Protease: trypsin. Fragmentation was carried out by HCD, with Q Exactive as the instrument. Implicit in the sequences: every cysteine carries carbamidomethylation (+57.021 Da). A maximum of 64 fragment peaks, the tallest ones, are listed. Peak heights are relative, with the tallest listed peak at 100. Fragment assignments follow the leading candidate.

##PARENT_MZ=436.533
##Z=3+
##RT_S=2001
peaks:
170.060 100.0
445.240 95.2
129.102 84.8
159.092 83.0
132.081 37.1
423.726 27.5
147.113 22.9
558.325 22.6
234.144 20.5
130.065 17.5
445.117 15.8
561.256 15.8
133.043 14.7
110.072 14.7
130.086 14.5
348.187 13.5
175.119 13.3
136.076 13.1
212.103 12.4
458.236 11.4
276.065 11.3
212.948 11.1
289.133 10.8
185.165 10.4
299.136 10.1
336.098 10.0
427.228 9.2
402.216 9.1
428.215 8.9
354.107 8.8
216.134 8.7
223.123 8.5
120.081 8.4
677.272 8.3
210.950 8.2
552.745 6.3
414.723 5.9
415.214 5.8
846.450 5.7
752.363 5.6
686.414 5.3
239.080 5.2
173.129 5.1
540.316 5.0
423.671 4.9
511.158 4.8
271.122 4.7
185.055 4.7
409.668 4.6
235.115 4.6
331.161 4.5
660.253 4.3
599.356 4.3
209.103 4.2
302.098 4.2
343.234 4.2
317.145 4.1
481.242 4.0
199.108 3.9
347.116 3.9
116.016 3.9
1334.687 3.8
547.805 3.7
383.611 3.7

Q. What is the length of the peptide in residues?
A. The peptide has 10 residues.

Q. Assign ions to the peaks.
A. {"y1": 147.11, "y2": 234.14, "y3": 348.19, "y4": 445.24, "y4++": 223.12, "y5": 558.33, "y6": 686.41, "y7": 846.45, "y7++": 423.73, "y8++": 481.24, "y9++": 561.26, "b2": 347.12, "y1-H2O": 129.10, "y1-NH3": 130.09, "y2-H2O": 216.13, "y3-NH3": 331.16, "y4-H2O": 427.23, "y4-NH3": 428.22, "y5-H2O": 540.32, "y7-H2O++": 414.72, "y7-NH3++": 415.21, "y9-NH3++": 552.75, "b6-NH3++": 423.67, "PN internal": 212.10, "CD internal": 276.07, "CK internal": 289.13, "PNS internal": 299.14, "CKL internal": 402.22, "Imm-C(cam)": 133.04, "Imm-W": 159.09}

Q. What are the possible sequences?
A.
- WCDCKLPNSK (confidence 0.99)

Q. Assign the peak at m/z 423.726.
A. Peak m/z 423.726 -> y7++: the last 7 residues (CKLPNSK), charge 2+.

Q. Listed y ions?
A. y1, y2, y3, y4, y5, y6, y7, y8 and y9.